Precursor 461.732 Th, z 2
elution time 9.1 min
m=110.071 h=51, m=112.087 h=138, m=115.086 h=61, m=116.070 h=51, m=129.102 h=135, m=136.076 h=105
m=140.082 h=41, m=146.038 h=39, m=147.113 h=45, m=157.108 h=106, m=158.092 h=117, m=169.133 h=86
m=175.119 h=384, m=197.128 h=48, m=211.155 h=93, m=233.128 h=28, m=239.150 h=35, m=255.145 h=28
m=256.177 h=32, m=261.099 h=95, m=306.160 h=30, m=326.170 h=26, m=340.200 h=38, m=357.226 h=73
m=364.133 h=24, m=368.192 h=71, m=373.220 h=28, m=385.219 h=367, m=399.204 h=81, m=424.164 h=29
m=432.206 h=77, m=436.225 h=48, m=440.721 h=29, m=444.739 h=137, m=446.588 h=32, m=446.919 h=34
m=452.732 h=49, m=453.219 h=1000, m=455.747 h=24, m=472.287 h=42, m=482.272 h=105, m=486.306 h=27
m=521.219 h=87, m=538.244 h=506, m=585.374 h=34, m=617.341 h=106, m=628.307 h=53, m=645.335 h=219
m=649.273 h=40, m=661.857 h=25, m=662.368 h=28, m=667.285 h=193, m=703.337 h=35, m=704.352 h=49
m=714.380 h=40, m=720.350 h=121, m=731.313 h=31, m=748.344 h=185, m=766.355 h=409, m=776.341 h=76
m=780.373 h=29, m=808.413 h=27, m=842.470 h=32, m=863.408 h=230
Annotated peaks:
ion	m/z
precursor-NH3++	453.219
y4	538.244
y6	766.355
y1	175.119
b3	385.219
b5	645.335
y5	667.285
b6	748.344
Imm-R-NH3	112.087
a6	720.350
y1-NH3	158.092
a5	617.341
y1-H2O	157.108
b4	482.272
Imm-Y	136.076
y2-NH3	261.099
y4-NH3	521.219
a3	357.226
b3-NH3	368.192
b5-NH3	628.307
y5-H2O	649.273
b2-NH3	239.150
b2	256.177
b6-NH3	731.313
y3-NH3	424.164
b4-NH3++	233.128
internal VEP	326.170
internal PYC	364.133
Sequences that fit:
  RVEPYCR | 0.99
Modified residues: none
Monoisotopic mass: 921.4491 Da
Source protein: Cytidyltransferase-related domain protein (Amuc_1591, B2ULM4)
Protein positions: 353-359
Taxon: Akkermansia muciniphila

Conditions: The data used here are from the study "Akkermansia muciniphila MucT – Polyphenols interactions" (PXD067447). The sample analysed here came from Akkermansia muciniphila ATCC BAA-835. Sample details: strain: MucT (ATCC BAA-835); material: cells; medium: basal medium; treatment: vehicle control; time: 12 h. The protease here was trypsin. Spectra were acquired by HCD fragmentation; the instrument was Orbitrap Exploris 480.